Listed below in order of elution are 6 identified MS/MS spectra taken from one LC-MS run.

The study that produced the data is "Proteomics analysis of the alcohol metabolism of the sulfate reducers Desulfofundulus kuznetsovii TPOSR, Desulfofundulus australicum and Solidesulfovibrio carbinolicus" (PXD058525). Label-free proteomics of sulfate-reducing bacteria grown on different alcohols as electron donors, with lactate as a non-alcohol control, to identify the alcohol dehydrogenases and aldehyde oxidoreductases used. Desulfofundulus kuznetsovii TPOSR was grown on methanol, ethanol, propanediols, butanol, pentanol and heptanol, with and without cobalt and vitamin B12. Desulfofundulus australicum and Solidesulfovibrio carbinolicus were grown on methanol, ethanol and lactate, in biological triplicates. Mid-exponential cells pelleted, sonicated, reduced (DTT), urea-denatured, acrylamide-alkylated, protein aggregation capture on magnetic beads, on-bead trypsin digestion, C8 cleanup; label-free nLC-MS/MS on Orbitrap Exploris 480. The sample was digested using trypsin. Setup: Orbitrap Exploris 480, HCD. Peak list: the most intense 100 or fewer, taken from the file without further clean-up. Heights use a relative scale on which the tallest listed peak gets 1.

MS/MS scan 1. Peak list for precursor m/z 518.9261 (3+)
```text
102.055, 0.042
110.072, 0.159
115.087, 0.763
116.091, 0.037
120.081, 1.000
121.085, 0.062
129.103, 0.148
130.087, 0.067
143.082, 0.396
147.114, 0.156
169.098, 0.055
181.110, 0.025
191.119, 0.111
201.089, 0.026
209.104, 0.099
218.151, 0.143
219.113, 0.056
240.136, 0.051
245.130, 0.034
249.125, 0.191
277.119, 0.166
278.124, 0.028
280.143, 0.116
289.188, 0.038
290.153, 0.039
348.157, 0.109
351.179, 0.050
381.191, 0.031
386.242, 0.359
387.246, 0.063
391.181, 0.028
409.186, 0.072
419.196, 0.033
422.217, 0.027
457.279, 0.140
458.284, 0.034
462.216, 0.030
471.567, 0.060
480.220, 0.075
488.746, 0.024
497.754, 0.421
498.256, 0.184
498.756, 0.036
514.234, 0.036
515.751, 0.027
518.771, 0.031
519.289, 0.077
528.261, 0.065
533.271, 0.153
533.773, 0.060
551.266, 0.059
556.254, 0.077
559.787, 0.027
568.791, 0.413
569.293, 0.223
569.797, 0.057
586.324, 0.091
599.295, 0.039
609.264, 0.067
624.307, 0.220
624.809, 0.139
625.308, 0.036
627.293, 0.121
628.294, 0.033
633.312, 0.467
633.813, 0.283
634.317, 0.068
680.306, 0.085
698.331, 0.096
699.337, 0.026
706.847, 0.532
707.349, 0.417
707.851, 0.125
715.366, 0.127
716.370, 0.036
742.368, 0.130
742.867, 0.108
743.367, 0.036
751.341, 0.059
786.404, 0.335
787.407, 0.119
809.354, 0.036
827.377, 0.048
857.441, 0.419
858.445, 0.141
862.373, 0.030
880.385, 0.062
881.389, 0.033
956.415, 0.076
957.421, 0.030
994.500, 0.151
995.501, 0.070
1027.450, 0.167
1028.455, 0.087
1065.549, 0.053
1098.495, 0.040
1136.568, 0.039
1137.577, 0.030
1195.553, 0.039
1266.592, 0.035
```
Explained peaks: y1+ = 147.114 | y2+ = 218.151 | y3+ = 289.188 | y4+ = 386.242 | y5+ = 457.279 | y6+ = 586.324 | y7+ = 715.366 | y8+ = 786.404 | y9+ = 857.441 | y10+ = 994.500 | y10++ = 497.754 | y11++ = 533.271 | y12+ = 1136.568 | y12++ = 568.791 | y13++ = 633.312 | y14++ = 706.847 | y14+++ = 471.567 | y15++ = 742.368 | b2+ = 143.082 | b3+ = 290.153 | b4+ = 419.196 | b7+ = 698.331 | b11+ = 1098.495 | b13+ = 1266.592 | y1-H2O+ = 129.103 | y1-NH3+ = 130.087 | y10-H2O++ = 488.746 | y12-H2O++ = 559.787 | y13-H2O++ = 624.307 | a2+ = 115.087 | AP internal = 169.098 | AH-CO internal = 181.110 | AF-CO internal = 191.119 | EA internal = 201.089 | AH internal = 209.104 | AF internal = 219.113 | APA internal = 240.136 | FE-CO internal = 249.125 | FE internal = 277.119 | AAH internal = 280.143 | AFE internal = 348.157 | AAHA internal = 351.179 | EAAH internal = 409.186 | Imm-E = 102.055 | Imm-H = 110.072 | Imm-F = 120.081 | a2+ isotope = 116.091 | Imm-F isotope = 121.085 | FE internal isotope = 278.124 | y4+ isotope = 387.246 | y5+ isotope = 458.284 | y10++ isotope = 498.256 | y10++ 2nd isotope = 498.756 | y11++ isotope = 533.773 | y12++ isotope = 569.293 | y12++ 2nd isotope = 569.797 | y13-H2O++ isotope = 624.809 | y13-H2O++ 2nd isotope = 625.308 | y13++ isotope = 633.813 | y13++ 2nd isotope = 634.317 | b7+ isotope = 699.337 | y14++ isotope = 707.349 | y14++ 2nd isotope = 707.851 | y7+ isotope = 716.370 | y15++ isotope = 742.867 | y15++ 2nd isotope = 743.367 | y8+ isotope = 787.407 | y9+ isotope = 858.445 | y10+ isotope = 995.501 | y12+ isotope = 1137.577
Ranked matches:
1) AAFEAAHAAEEAPAAK: 0.99
Modifications: none
Monoisotopic mass: 1553.7474 Da
Error: +5.8 ppm
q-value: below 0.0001

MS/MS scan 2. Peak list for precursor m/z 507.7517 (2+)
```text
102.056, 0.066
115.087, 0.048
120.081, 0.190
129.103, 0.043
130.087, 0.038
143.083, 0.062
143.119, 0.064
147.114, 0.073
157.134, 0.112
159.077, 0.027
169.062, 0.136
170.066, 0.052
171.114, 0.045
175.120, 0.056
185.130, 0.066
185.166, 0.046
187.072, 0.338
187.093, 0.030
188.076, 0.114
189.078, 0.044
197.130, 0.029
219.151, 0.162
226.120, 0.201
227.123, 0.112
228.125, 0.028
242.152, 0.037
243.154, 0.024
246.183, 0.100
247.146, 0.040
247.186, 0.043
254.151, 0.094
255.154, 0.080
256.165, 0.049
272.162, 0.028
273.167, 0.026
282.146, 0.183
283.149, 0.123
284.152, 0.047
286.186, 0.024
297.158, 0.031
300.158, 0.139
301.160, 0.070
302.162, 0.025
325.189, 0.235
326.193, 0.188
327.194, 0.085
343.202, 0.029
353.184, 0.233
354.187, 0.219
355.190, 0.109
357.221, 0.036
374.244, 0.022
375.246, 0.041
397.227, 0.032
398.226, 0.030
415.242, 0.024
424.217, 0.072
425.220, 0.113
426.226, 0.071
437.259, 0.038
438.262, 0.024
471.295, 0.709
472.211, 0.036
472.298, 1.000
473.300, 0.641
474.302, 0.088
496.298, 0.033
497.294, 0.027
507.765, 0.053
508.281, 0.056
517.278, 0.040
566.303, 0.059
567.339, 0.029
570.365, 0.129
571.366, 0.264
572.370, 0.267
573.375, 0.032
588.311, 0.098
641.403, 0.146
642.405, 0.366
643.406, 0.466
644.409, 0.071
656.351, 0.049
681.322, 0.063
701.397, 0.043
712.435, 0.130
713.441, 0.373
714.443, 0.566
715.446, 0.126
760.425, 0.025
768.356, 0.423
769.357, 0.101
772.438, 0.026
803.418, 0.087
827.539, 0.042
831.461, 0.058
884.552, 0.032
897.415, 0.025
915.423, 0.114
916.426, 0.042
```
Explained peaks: y1+ = 175.120 | y3+ = 437.259 | y4+ = 566.303 | y5+ = 681.322 | y6+ = 768.356 | y7+ = 915.423 | b2+ = 247.146 | y7-H2O+ = 897.415 | a2+ = 219.151 | Imm-E = 102.056 | Imm-F = 120.081 | y6+ isotope = 769.357 | y7+ isotope = 916.426
Ranked matches:
1) VFSDEVYR: 0.90
Modifications: none
Monoisotopic mass: 1013.4818 Da
Error: +6.9 ppm
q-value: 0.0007
Likely also present: EGLAAVPQVK, 2+, precursor 506.30. Ions: y1+ = 147.114 | b2+ = 187.072 | y2+ = 246.183 | b3+ = 300.158 | y3+ = 374.244 | y4+ = 471.295 | y5+ = 570.365 | y6+ = 641.403

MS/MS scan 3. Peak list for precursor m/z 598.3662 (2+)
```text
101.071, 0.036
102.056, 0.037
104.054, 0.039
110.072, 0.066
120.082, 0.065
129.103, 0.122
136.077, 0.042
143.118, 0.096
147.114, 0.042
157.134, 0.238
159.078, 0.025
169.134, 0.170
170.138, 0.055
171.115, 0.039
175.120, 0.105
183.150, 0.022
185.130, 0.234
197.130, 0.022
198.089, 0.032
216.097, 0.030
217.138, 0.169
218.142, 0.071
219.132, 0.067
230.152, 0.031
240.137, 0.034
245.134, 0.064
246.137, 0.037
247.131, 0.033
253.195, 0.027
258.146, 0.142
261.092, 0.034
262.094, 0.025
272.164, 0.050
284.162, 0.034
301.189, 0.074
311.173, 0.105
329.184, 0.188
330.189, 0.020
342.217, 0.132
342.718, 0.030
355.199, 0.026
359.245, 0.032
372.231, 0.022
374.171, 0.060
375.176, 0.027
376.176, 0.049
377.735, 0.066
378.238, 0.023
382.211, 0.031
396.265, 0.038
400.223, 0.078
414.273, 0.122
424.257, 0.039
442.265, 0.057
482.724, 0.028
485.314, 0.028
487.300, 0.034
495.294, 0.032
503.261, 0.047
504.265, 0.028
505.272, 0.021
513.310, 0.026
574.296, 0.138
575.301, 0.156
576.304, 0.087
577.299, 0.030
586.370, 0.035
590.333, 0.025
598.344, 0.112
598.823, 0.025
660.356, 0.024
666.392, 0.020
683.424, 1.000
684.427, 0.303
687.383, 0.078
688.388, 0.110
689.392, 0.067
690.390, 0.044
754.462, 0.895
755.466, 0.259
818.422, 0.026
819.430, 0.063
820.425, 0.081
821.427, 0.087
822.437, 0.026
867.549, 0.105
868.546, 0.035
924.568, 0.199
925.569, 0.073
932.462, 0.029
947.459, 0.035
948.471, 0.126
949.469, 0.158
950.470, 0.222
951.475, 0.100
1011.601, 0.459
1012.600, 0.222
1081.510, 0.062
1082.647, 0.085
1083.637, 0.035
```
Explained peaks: y1+ = 175.120 | y3+ = 359.245 | y4+ = 487.300 | y5+ = 586.370 | y6+ = 683.424 | y6++ = 342.217 | y7+ = 754.462 | y7++ = 377.735 | y8+ = 867.549 | y9+ = 924.568 | y10+ = 1011.601 | y11+ = 1082.647 | b2+ = 185.130 | b3+ = 272.164 | b4+ = 329.184 | b5+ = 442.265 | b6+ = 513.310 | y6-NH3+ = 666.392 | b4-H2O+ = 311.173 | b5-H2O+ = 424.257 | b6-H2O+ = 495.294 | a2+ = 157.134 | a4+ = 301.189 | a5+ = 414.273 | a6+ = 485.314 | GI-CO internal = 143.118 | AS internal = 159.078 | PV-CO internal = 169.134 | GI internal = 171.115 | PV internal = 197.130 | ASG-H2O internal = 198.089 | ASG internal = 216.097 | SGI-H2O internal = 240.137 | SGI internal = 258.146 | Imm-Q = 101.071 | PV-CO internal isotope = 170.138 | b4+ isotope = 330.189 | y6++ isotope = 342.718 | y7++ isotope = 378.238 | y6+ isotope = 684.427 | y7+ isotope = 755.466 | y8+ isotope = 868.546 | y9+ isotope = 925.569 | y10+ isotope = 1012.600
Ranked matches:
1) LASGIAPVQALR: 0.99
Modifications: none
Monoisotopic mass: 1194.7085 Da
Error: +7.8 ppm
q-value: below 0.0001

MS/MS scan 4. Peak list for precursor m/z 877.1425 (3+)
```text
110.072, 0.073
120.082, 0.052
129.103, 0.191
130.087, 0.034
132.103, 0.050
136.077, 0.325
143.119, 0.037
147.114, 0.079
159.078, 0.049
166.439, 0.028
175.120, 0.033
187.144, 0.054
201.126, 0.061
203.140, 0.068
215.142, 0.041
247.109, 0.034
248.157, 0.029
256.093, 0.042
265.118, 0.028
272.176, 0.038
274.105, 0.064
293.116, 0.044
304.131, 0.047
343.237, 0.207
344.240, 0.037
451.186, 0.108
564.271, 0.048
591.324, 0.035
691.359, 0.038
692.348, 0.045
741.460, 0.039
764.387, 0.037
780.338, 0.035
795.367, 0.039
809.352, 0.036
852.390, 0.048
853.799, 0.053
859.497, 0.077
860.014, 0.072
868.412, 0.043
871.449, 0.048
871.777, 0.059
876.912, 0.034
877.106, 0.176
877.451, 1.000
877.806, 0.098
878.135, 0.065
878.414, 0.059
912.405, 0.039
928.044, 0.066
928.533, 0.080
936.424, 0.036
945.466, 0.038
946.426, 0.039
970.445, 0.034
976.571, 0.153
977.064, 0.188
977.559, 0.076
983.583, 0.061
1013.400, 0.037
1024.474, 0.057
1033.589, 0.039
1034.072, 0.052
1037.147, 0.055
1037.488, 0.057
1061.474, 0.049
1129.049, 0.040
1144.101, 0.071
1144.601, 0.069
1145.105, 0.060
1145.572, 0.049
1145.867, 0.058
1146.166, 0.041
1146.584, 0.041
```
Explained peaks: y1+ = 147.114 | y3+ = 343.237 | y7+ = 741.460 | y9+ = 983.583 | y16++ = 859.497 | y17++ = 928.044 | y18++ = 976.571 | y19++ = 1033.589 | b2+ = 159.078 | b4+ = 451.186 | b5+ = 564.271 | b21++ = 1144.101 | y1-H2O+ = 129.103 | y1-NH3+ = 130.087 | b3-H2O+ = 304.131 | YE-CO internal = 265.118 | YE internal = 293.116 | Imm-H = 110.072 | Imm-Y = 136.077 | y3+ isotope = 344.240 | b21++ isotope = 1144.601 | b21++ 2nd isotope = 1145.105
Ranked matches:
1) ASYEINPHGPNQPIKLEGLIDPVK: 0.90
Modifications: none
Monoisotopic mass: 2628.3912 Da
Error: +5.5 ppm
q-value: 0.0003

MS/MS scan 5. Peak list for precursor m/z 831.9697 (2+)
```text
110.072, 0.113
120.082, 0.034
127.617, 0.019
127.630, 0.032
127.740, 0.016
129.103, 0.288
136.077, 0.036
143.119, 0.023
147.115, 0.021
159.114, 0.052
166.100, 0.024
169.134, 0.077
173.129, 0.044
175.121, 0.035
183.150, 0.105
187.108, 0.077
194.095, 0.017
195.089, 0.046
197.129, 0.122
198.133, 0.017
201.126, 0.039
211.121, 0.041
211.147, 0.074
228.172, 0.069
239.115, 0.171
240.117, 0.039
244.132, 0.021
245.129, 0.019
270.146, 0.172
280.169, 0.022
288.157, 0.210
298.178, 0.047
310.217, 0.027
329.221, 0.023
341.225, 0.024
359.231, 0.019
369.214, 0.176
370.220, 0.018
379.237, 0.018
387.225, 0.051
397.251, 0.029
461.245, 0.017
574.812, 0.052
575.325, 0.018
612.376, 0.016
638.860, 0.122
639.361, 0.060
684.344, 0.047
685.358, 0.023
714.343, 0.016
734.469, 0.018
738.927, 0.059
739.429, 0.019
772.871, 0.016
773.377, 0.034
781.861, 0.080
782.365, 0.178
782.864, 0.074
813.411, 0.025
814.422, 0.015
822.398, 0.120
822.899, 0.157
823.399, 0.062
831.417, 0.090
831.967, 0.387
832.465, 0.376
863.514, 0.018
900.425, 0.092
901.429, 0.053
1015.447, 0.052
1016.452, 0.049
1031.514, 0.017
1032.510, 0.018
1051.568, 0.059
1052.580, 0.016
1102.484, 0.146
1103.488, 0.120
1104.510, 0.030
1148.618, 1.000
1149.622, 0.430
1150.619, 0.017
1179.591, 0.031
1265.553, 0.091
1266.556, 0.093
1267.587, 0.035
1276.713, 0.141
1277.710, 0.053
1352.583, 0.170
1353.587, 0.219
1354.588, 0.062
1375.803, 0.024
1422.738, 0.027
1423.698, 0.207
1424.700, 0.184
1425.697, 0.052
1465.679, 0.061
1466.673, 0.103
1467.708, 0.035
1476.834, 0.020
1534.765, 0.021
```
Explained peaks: y1+ = 175.121 | y6+ = 734.469 | y7+ = 863.514 | y9+ = 1051.568 | y10+ = 1148.618 | y10++ = 574.812 | y11+ = 1276.713 | y11++ = 638.860 | y12+ = 1375.803 | y13+ = 1476.834 | y13++ = 738.927 | b2+ = 187.108 | b3+ = 288.157 | b4+ = 387.225 | b6+ = 612.376 | y2-NH3+ = 245.129 | b3-H2O+ = 270.146 | b4-H2O+ = 369.214 | a2+ = 159.114 | a4+ = 359.231 | parent++ = 831.967 | TVK internal = 329.221 | Imm-F = 120.082 | b4-H2O+ isotope = 370.220 | y11++ isotope = 639.361 | y13++ isotope = 739.429 | parent++ isotope = 832.465 | y9+ isotope = 1052.580 | y10+ isotope = 1149.622 | y10+ 2nd isotope = 1150.619 | y11+ isotope = 1277.710
Ranked matches:
1) SVTVKPGMELFIVSR: 0.99
Modifications: none
Monoisotopic mass: 1661.9175 Da
Error: +4.4 ppm
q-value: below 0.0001
Likely also present: VPLSYSDSEGGFFTR, 2+, precursor 831.40. Ions: b2+ = 197.129 | b3+ = 310.217 | y8+ = 900.425 | y9+ = 1015.447 | y10+ = 1102.484 | y11+ = 1265.553 | y12+ = 1352.583

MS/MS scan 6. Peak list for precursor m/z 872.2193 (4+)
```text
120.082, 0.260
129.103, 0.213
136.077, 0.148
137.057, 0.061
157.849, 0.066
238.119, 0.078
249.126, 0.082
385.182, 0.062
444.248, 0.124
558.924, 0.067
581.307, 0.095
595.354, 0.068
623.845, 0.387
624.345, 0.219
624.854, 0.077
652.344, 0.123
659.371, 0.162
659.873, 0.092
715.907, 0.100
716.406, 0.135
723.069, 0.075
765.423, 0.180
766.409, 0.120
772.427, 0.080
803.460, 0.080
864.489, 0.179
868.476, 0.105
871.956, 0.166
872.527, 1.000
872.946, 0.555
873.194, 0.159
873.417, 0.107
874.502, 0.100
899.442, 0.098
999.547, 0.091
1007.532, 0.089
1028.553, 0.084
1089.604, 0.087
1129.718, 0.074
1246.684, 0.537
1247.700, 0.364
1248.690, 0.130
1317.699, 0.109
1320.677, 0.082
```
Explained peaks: y4+ = 444.248 | y5+ = 581.307 | y6+ = 652.344 | y7+ = 765.423 | y8+ = 864.489 | y12+ = 1246.684 | y12++ = 623.845 | y13+ = 1317.699 | y13++ = 659.371 | y14++ = 715.907 | y17++ = 874.502 | y19++ = 999.547 | b2+ = 249.126 | b11+ = 1320.677 | y1-H2O+ = 129.103 | Imm-F = 120.082 | Imm-Y = 136.077 | y12++ isotope = 624.345 | y13++ isotope = 659.873 | y14++ isotope = 716.406
Ranked matches:
1) FTEQFLKPLDTPASYGFILAPDGLVLAHPEAK: 0.90
Modifications: none
Monoisotopic mass: 3484.8282 Da
Error: +5.7 ppm
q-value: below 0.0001